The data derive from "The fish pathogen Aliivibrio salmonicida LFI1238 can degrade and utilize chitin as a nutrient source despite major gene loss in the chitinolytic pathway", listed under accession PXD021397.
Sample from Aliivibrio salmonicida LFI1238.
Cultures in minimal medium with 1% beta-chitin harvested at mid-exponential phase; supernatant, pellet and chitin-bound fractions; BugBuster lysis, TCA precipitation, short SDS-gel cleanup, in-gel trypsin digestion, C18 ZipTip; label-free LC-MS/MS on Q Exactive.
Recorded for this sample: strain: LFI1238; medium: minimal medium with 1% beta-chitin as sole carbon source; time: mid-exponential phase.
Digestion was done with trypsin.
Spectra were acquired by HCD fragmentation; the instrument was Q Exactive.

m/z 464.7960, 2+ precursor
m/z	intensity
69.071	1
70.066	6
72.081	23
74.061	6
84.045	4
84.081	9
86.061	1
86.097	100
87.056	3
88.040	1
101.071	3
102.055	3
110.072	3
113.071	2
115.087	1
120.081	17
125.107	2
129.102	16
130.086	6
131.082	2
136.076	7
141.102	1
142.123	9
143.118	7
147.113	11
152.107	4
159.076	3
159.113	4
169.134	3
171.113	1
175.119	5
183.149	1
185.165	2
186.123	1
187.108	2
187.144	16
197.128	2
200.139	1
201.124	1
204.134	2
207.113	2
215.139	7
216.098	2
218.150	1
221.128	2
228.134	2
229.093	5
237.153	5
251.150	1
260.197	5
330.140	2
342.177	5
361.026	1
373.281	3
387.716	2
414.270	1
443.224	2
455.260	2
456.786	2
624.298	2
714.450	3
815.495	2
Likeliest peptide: LTNNIILK (high, 99%)
Modifications: none; Formula: C42H77N11O12; Calculated mass: 927.5753 Da; Error: +2.3 ppm; Share of listed intensity explained: 59%; Bonds covered: 6 of 7; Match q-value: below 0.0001; Source protein: DUF1456 domain-containing protein (VSAL_I1323, B6EKC4); Residues: 83-90; Organism: Aliivibrio salmonicida; Neutral mass: 927.577 Da
Peak identities: [(147.11, "y1"), (260.20, "y2"), (373.28, "y3"), (714.45, "y6"), (815.50, "y7"), (215.14, "b2"), (443.22, "b4"), (129.10, "y1-H2O"), (130.09, "y1-NH3"), (197.13, "b2-H2O"), (187.14, "a2"), (200.14, "int. NI-CO"), (216.10, "int. TN"), (228.13, "int. NI"), (229.09, "int. NN"), (330.14, "int. TNN"), (342.18, "int. NNI"), (455.26, "int. NNII"), (74.06, "T immonium"), (84.08, "K-NH3 immonium"), (86.10, "L/I immonium"), (87.06, "N immonium")]